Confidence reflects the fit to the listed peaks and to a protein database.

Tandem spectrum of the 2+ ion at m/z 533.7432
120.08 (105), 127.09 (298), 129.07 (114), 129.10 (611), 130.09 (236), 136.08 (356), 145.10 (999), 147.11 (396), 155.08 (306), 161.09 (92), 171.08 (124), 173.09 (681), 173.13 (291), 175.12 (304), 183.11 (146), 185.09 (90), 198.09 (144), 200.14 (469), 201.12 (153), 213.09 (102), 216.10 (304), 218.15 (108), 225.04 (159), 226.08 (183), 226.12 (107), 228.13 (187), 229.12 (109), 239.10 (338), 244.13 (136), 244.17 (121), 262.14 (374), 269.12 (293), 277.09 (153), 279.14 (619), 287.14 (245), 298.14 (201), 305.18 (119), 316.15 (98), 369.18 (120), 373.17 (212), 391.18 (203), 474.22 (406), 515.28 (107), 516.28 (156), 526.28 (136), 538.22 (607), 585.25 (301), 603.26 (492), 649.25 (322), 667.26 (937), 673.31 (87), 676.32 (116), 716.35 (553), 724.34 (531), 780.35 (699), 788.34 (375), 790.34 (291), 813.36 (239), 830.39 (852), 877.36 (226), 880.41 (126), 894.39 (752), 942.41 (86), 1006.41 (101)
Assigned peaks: 129.10 (y1-18) | 130.09 (y1-17) | 145.10 (a2) | 147.11 (y1) | 155.08 (b2-18) | 173.09 (b2) | 198.09 (TN-18 internal) | 200.14 (NL-28 internal) | 216.10 (TN internal) | 228.13 (NL internal) | 244.13 (y2-18) | 262.14 (y2) | 269.12 (b3-18) | 277.09 (EM(ox) internal) | 287.14 (b3) | 373.17 (y3-18) | 391.18 (y3) | 474.22 (y4-64) | 538.22 (y4) | 603.26 (y5-64) | 649.25 (y5-18) | 667.26 (y5) | 716.35 (y6-64) | 780.35 (y6) | 830.39 (y7-64) | 877.36 (y7-17) | 894.39 (y7)
Possible identities:
#1 ATNLEM(ox)ES(fo)K - 0.90
PTMs: oxidation on M6 and formylation on S8; Formula: C42H71N11O19S; Order not shown by the fragments: A1-T2

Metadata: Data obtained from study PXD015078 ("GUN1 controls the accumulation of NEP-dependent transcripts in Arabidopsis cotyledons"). The sample under study is from Arabidopsis thaliana. Conditions of this sample: strain: Col-0; genotype: wild type; material: seedlings (cotyledons); treatment: none (no lincomycin); time: 6 days after sowing; extract: soluble protein fraction. Digested with trypsin. Data acquired on Q Exactive.